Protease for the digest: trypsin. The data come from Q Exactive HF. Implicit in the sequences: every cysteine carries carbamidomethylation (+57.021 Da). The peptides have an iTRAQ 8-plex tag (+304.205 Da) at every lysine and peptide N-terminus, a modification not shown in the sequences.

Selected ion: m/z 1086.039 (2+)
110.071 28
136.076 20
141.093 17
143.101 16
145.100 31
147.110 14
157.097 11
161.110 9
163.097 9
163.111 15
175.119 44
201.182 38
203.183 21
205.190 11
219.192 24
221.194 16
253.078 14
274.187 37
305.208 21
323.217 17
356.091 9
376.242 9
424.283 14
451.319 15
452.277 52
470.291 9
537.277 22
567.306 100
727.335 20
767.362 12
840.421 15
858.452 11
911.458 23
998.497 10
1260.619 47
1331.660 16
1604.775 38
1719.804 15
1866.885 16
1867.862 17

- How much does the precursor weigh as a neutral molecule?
  The calculation (m/z − 1.00728) × 2 returns 2170.063 Da.

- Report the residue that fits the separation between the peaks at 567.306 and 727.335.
  They sit 160.029 apart, and that matches cysteine (C) with carbamidomethylation (residue mass 160.031).

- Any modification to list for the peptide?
  Yes, the peptide has deamidation on N2.

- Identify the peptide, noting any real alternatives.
  FN(+0.98)CIAPGPIETEGAFSR [99%]

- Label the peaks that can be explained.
  y1: 175.119
a1: 424.283
b1: 452.277
y5: 537.277
b2: 567.306
b3: 727.335
y7: 767.362
b4: 840.421
b5: 911.458
y12: 1260.619
y13: 1331.660
y15: 1604.775
y16: 1719.804